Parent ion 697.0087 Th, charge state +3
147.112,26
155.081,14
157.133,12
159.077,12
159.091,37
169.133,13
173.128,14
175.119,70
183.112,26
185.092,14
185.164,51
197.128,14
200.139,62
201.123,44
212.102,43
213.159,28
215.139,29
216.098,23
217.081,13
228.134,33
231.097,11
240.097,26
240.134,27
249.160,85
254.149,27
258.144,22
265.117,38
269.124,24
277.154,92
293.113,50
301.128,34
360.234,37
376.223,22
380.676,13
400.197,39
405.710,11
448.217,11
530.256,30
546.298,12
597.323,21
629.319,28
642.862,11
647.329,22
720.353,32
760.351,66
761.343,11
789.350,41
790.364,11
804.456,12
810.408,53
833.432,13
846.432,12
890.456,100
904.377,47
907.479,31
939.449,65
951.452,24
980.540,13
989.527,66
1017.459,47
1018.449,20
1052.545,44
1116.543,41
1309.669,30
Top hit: ADPNGPVEGTVIESFTDKGR
Conf.: highly likely, 90%
Formula: C89H141N25O33 | Calculated monoisotopic mass: 2088.0124 Da | Error: -3.9 ppm | Share of listed intensity explained: 16% | Source protein: Translation initiation factor IF-2, mitochondrial (MTIF2, P46199) | Location: 349-368
Peaks accounted for: 175.119 y1 | 939.449 y8 | 810.408 y7 | 1052.545 y9 | 360.234 y3 | 1309.669 y12 | 846.432 y16++ | 159.077 a2 | 405.710 y7++

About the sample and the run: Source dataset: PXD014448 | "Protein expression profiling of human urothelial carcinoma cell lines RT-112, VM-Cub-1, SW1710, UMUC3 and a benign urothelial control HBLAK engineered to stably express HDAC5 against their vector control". Origin (species): Homo sapiens. Experimental condition: strain: HBLAK; material: cultured cells; genotype: empty vector control; health: benign urothelial; medium: CnT-Prime epithelial culture medium. enzyme=trypsin. Which instrument and fragmentation? Q Exactive and HCD.